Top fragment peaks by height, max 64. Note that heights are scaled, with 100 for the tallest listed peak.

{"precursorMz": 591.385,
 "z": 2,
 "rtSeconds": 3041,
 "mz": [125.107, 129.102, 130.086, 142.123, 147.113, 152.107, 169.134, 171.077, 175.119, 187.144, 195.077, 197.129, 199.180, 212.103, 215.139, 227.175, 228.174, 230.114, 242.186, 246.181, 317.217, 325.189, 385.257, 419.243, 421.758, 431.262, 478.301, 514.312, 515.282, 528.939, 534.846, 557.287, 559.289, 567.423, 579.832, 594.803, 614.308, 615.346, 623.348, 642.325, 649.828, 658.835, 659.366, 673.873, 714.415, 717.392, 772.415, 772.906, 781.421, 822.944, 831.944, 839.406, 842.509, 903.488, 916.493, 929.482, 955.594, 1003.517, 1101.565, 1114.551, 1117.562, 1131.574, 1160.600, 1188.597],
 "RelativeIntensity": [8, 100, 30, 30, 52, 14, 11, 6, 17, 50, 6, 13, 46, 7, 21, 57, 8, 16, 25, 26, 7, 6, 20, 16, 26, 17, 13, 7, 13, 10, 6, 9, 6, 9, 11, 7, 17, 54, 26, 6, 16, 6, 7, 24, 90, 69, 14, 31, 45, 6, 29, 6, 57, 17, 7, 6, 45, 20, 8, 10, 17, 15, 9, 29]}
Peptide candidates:
* LLLKVTEPIR (99%)
PTMs: none
Formula: C55H100N14O14
Calculated monoisotopic mass: 1180.7543 Da
Bonds covered: 7 of 9
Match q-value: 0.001
Measured neutral mass: 1180.755 Da
Order not shown by the fragments: T6-E7, P8-I9
Fragment annotation: y(6) = 714.42, b(2) = 227.18, y(7) = 842.51, y(5) = 615.35, a(2) = 199.18, y(8) = 955.59, y(7)++ = 421.76, y(3) = 385.26, y(1) = 175.12, y(8)++ = 478.30, b(5) = 567.42, y(9)++ = 534.85

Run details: Digestion was done with trypsin. Measurements were performed with Q Exactive HF as the instrument.